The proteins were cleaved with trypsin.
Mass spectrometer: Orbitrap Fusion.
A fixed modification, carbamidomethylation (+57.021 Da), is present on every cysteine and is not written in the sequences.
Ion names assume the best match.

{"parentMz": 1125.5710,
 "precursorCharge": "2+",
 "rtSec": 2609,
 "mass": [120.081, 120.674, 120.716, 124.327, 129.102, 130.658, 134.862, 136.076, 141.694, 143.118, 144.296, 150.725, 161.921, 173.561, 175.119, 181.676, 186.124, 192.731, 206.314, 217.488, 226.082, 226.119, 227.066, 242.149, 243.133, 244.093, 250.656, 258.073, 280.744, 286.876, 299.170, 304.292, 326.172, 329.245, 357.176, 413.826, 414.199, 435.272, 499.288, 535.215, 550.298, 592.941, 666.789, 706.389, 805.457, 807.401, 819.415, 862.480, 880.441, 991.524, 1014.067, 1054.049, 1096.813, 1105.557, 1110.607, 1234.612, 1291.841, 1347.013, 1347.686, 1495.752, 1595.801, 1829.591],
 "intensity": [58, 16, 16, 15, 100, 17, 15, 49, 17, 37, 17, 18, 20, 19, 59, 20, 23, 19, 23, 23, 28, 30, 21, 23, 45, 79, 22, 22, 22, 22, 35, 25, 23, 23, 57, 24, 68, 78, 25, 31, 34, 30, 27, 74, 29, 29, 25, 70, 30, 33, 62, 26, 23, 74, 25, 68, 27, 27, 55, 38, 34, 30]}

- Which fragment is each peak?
  120.081  immonium F
143.118  a2
175.119  y1
299.170  b3
357.176  internal IQD
414.199  b4
435.272  y3
550.298  y4
706.389  y6
805.457  y7
862.480  y8
991.524  y9
1105.557  y10
1234.612  y11
1347.686  y12
1595.801  y14

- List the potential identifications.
  GIQDLQTFLENEGVGVDLFR
Match probability: 99%

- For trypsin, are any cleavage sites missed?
  Count: 0.

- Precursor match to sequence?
  Error -2.4 ppm vs. calculated m/z 1125.5737.

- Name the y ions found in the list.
  y1, y3, y4, y6, y7, y8, y9, y10, y11, y12 and y14.

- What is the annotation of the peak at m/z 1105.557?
  At m/z 1105.557: y10, corresponding to the last 10 residues (NEGVGVDLFR), charge 1+.